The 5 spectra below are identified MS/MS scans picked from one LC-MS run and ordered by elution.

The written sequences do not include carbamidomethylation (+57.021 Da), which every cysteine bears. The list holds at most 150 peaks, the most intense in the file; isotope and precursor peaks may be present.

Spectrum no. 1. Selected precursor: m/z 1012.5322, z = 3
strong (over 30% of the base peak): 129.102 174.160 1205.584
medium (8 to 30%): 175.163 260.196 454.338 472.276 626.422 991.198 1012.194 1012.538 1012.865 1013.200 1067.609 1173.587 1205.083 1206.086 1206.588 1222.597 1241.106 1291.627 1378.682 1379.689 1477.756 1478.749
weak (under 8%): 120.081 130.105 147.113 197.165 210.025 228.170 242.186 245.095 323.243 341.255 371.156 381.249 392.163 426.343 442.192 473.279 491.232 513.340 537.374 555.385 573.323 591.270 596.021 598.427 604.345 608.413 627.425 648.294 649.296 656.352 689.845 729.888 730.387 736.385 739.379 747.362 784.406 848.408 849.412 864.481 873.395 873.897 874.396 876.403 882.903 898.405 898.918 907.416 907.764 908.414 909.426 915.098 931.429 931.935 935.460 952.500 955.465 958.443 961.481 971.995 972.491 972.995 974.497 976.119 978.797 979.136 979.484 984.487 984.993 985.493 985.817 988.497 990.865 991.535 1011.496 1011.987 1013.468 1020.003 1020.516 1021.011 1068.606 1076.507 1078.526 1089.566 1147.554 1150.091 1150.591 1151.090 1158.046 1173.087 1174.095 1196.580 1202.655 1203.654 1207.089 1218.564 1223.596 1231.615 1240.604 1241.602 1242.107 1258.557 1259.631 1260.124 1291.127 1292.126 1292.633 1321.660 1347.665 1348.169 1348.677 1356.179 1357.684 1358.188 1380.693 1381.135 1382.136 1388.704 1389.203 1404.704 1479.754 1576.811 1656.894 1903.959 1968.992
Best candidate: KVIITAPSADAPM[Oxidation]FVVGVNEDKYTPDLK isolated at M+1 (99%)
Marked peaks:
120.081	imm F
129.102	y1-H2O
130.105	y1-H2O M+1
147.113	y1
228.170	b2
242.186	y2-H2O
260.196	y2
323.243	b3-H2O
341.255	b3
371.156	internal PSAD
392.163	internal PM[Oxidation]F
426.343	a4
442.192	internal PSADA
454.338	b4
472.276	y4
473.279	y4 M+1
491.232	internal PM[Oxidation]FV
537.374	b5-H2O
555.385	b5
573.323	y5
598.427	a6
608.413	b6-H2O
626.422	b6
627.425	b6 M+1
656.352	b13++
689.845	y12++
729.888	b14++
730.387	b14++ M+1
736.385	y6
739.379	y13++
864.481	y7
984.487	y17++
984.993	y17++ M+1
985.493	y17++ M+2
990.865	prec-CH4SO+++
991.198	prec-CH4SO+++ M+1
991.535	prec-CH4SO+++ M+2
1012.194	prec+++
1012.538	prec+++ M+1
1012.865	prec+++ M+2
1013.200	prec+++ M+3
1020.003	y18++
1067.609	b11
1068.606	b11 M+1
1147.554	y21-H2O++
1150.091	b22++
1150.591	b22++ M+1
1151.090	b22++ M+2
1173.087	y22-CH4SO++
1173.587	y22-CH4SO++ M+1
1174.095	y22-CH4SO++ M+2
1196.580	y22-NH3++
1205.083	y22++
1205.584	y22++ M+1
1206.086	y22++ M+2
1206.588	y22++ M+3
1222.597	y10
1223.596	y10 M+1
1240.604	y23++
1241.106	y23++ M+1
1241.602	y23++ M+2
1242.107	y23++ M+3
1291.127	y24++
1291.627	y24++ M+1
1292.126	y24++ M+2
1292.633	y24++ M+3
1321.660	y11
1347.665	y25++
1348.169	y25++ M+1
1348.677	y25++ M+2
1378.682	y12
1379.689	y12 M+1
1380.693	y12 M+2
1477.756	y13
1478.749	y13 M+1
1479.754	y13 M+2
1576.811	y14
1656.894	b16

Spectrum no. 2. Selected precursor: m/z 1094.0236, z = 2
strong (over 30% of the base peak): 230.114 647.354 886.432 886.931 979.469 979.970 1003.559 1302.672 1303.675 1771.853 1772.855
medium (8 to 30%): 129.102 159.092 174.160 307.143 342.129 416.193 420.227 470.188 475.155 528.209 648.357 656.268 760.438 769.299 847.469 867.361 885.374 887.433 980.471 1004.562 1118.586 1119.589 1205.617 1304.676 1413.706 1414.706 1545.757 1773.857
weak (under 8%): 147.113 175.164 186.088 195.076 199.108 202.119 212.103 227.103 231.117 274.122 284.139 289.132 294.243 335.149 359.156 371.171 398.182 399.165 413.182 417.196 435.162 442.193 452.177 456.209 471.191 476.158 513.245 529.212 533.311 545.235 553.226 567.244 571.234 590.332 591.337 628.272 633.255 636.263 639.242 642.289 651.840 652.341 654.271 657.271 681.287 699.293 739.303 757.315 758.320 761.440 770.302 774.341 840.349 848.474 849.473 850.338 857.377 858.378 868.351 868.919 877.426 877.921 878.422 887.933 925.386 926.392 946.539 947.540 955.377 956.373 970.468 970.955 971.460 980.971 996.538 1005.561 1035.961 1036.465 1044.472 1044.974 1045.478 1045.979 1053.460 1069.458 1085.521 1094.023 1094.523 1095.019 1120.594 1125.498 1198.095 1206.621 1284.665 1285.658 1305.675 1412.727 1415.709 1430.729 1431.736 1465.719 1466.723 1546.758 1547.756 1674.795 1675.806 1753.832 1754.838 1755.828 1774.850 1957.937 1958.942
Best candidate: TQWPEDQPSN[Deamidated]GVSIGGLLCK (99%)
Marked peaks:
129.102	y1-H2O
147.113	y1
159.092	imm W
199.108	internal PE-CO
202.119	a2
212.103	b2-H2O
227.103	internal PE
230.114	b2
231.117	b2 M+1
274.122	internal LC
284.139	internal WP
289.132	y2-H2O
307.143	y2
342.129	internal PED
359.156	internal SN[Deamidated]GV
398.182	b3-H2O
399.165	b3-NH3
413.182	internal WPE
416.193	b3
417.196	b3 M+1
420.227	y3
456.209	internal PSN[Deamidated]GV
470.188	internal PEDQ
471.191	internal PEDQ M+1
513.245	b4
528.209	internal WPED
529.212	internal WPED M+1
533.311	y4
567.244	internal PEDQP
590.332	y5
591.337	y5 M+1
642.289	b5
647.354	y6
648.357	y6 M+1
651.840	y13++
652.341	y13++ M+1
654.271	internal PEDQPS
739.303	b6-H2O
757.315	b6
758.320	b6 M+1
760.438	y7
761.440	y7 M+1
847.469	y8
848.474	y8 M+1
849.473	y8 M+2
857.377	a7
858.378	a7 M+1
867.361	b7-H2O
868.351	b7-NH3
877.426	y17-H2O++
877.921	y17-H2O++ M+1
878.422	y17-H2O++ M+2
885.374	b7
886.432	y17++
886.931	y17++ M+1
887.433	y17++ M+2
887.933	y17++ M+3
946.539	y9
947.540	y9 M+1
970.468	y18-H2O++
970.955	y18-NH3++
971.460	y18-NH3++ M+1
979.469	y18++
979.970	y18++ M+1
980.471	y18++ M+2
980.971	y18++ M+3
1003.559	y10
1004.562	y10 M+1
1005.561	y10 M+2
1069.458	b9
1094.023	prec++
1094.523	prec++ M+1
1095.019	prec++ M+2
1118.586	y11
1119.589	y11 M+1
1120.594	y11 M+2
1205.617	y12
1206.621	y12 M+1
1284.665	y13-H2O
1285.658	y13-H2O M+1
1302.672	y13
1303.675	y13 M+1
1304.676	y13 M+2
1305.675	y13 M+3
1412.727	y14-H2O
1413.706	y14-NH3
1414.706	y14-NH3 M+1
1415.709	y14-NH3 M+2
1430.729	y14
1431.736	y14 M+1
1545.757	y15
1546.758	y15 M+1
1547.756	y15 M+2
1674.795	y16
1675.806	y16 M+1
1753.832	y17-H2O
1754.838	y17-H2O M+1
1755.828	y17-H2O M+2
1771.853	y17
1772.855	y17 M+1
1773.857	y17 M+2
1774.850	y17 M+3
1957.937	y18
1958.942	y18 M+1

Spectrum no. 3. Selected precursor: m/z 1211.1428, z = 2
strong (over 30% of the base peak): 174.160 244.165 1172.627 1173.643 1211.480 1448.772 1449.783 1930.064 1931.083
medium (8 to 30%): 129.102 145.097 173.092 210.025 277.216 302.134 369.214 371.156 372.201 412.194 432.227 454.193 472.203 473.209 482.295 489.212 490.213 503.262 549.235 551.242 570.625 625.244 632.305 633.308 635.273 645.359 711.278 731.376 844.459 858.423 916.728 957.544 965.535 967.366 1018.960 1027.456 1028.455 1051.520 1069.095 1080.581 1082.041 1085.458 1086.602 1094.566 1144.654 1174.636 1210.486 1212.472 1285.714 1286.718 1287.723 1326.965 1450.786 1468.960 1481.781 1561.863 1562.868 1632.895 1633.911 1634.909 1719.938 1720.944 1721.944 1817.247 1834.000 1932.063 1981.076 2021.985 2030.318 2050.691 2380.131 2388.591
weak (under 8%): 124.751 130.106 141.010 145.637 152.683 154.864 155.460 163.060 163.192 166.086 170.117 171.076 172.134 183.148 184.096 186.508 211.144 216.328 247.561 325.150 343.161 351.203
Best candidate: TAESTPLSALYLSQLLVEAGMPK isolated at M+2 (99%)
Marked peaks:
129.102	y1-H2O
130.106	y1-H2O M+1
145.097	a2
173.092	b2
244.165	y2
302.134	b3
369.214	internal PLSA
371.156	b4-H2O
432.227	y4
472.203	b5-H2O
482.295	internal PLSAL
490.213	b5
503.262	y5
632.305	y6
633.308	y6 M+1
645.359	internal PLSALY
731.376	y7
844.459	y8
858.423	b9
957.544	y9
965.535	y18++
1172.627	y11
1285.714	y12
1286.718	y12 M+1
1287.723	y12 M+2
1448.772	y13
1449.783	y13 M+1
1450.786	y13 M+2
1561.863	y14
1562.868	y14 M+1
1632.895	y15
1633.911	y15 M+1
1634.909	y15 M+2
1719.938	y16
1720.944	y16 M+1
1721.944	y16 M+2
1930.064	y18
1931.083	y18 M+1

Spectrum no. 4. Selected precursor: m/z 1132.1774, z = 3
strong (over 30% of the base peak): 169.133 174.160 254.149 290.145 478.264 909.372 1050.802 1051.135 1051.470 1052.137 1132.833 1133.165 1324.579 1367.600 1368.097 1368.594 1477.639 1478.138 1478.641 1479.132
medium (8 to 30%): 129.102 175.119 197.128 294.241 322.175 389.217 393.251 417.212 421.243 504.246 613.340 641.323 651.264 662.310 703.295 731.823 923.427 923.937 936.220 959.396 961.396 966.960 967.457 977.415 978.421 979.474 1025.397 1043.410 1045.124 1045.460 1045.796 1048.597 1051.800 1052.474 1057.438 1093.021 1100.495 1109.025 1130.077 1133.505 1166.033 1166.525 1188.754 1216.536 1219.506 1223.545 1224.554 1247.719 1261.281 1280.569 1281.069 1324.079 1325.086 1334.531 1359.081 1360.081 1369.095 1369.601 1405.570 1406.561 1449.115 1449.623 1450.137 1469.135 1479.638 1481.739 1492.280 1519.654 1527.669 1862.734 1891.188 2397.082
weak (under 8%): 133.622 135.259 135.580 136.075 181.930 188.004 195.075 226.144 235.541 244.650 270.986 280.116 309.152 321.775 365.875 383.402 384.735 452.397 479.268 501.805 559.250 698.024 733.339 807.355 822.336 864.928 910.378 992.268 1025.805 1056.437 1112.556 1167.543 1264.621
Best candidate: Q[Deamidated]IPVGYSSNDDEEIRVAIADYFSCGSLDDR isolated at M+2 (90%)
Marked peaks:
136.075	imm Y
175.119	y1
254.149	internal PVG
290.145	y2
322.175	b3-H2O
417.212	internal PVGY
421.243	b4-H2O
478.264	b5-H2O
479.268	b5-H2O M+1
504.246	internal PVGYS
641.323	b6-H2O
662.310	y6
703.295	y12++
822.336	y7
909.372	y8
910.378	y8 M+1
979.474	y17++
1050.802	y28+++
1051.135	y28+++ M+1
1051.470	y28+++ M+2
1051.800	y28+++ M+3
1056.437	y9
1057.438	y9 M+1
1166.033	y20++
1166.525	y20++ M+1
1219.506	y10
1223.545	y21++
1280.569	y22++
1281.069	y22++ M+1
1324.079	y23++
1324.579	y23++ M+1
1325.086	y23++ M+2
1334.531	y11
1359.081	y24-NH3++
1367.600	y24++
1368.097	y24++ M+1
1368.594	y24++ M+2
1369.095	y24++ M+3
1405.570	y12
1449.115	y25++
1449.623	y25++ M+1
1450.137	y25++ M+2
1469.135	y26-NH3++
1477.639	y26++
1478.138	y26++ M+1
1478.641	y26++ M+2
1479.132	y26++ M+3

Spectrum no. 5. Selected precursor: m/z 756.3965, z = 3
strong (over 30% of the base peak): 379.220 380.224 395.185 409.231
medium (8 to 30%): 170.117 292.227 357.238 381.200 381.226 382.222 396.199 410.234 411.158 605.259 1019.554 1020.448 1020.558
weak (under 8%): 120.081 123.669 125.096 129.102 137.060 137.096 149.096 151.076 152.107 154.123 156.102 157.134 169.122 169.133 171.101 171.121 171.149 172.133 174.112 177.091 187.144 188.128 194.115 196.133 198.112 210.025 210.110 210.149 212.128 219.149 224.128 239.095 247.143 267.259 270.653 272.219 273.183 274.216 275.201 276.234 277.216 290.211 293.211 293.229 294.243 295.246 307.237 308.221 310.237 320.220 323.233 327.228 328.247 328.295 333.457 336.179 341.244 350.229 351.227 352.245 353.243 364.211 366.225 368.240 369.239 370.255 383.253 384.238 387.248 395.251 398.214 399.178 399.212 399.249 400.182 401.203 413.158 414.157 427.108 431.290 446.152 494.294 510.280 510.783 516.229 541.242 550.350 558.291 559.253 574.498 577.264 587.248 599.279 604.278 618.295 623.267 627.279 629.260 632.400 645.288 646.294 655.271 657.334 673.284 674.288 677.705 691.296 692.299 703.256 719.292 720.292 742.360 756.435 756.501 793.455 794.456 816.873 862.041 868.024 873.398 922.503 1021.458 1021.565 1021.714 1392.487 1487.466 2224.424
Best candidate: VFITDDAEELIPEWLSFIK isolated at M+2 (90%)
Marked peaks:
120.081	imm F
129.102	y1-H2O
219.149	a2
247.143	b2
494.294	y4
510.280	y8++
510.783	y8++ M+1
558.291	b5-H2O
793.455	y6
794.456	y6 M+1
873.398	b8-H2O
922.503	y7
1019.554	y8
1020.448	b9
1020.558	y8 M+1
1021.458	b9 M+1
1021.565	y8 M+2

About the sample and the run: The sample analysed here came from Candida albicans. Proteomic identification of proteins carried by extracellular vesicles isolated from 48-h biofilms of Candida albicans, used to study the vesicles' roles in caspofungin tolerance, biofilm detachment and proteolytic activity. The deposited run covers vesicles from strain SC5314. Sample details: strain: SC5314; material: biofilm-derived extracellular vesicles; medium: RPMI 1640 with HEPES; time: 48 h biofilm growth. The proteins underwent trypsin digestion. Data were collected on Q Exactive HF.